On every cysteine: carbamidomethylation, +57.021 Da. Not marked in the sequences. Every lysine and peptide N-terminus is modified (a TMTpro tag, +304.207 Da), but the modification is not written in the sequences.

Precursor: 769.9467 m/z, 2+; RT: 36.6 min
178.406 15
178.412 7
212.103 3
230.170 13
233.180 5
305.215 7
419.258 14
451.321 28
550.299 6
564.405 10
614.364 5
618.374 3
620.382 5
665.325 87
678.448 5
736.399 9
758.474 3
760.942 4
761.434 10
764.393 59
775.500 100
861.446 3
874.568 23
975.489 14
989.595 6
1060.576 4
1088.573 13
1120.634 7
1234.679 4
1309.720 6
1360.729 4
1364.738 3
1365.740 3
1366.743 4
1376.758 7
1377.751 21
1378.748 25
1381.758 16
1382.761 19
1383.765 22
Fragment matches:
| m/z | ion |
|---|---|
| 451.321 | y1 |
| 564.405 | y2 |
| 678.448 | y3 |
| 775.500 | y4 |
| 874.568 | y5 |
| 989.595 | y6 |
| 1120.634 | y7 |
| 419.258 | b1 |
| 550.299 | b2 |
| 665.325 | b3 |
| 764.393 | b4 |
| 861.446 | b5 |
| 975.489 | b6 |
| 1088.573 | b7 |
| 758.474 | y4-NH3 |
| 736.399 | a4 |
| 1060.576 | a7 |
| 760.942 | precursor-H2O^2 |
| 761.434 | precursor-NH3^2 |
| 212.103 | internal PN |
| 305.215 | intact tag |
Candidates, best first:
1. NMDVPNIK	secure, 99%
Mods: only the fixed ones
Calculated monoisotopic mass: 1537.8783 Da
Error: +0.3 ppm
Intensity explained: 69%
Measured neutral mass: 1537.879 Da
Order not fixed by the main ion series: none

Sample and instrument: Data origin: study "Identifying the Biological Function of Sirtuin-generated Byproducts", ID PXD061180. The analysed material came from Homo sapiens. Conditions of this sample: strain: HCT116; material: cell lysate; extract: soluble fraction after 48-58 °C heat gradient; multiplexed treatments: water control, O-acetyl-ADP-ribose, ADP-ribose, nicotinamide, NAD, AMP (1 mM each). Digestion protease: trypsin. Instrument = Orbitrap Fusion Lumos; fragmentation = HCD.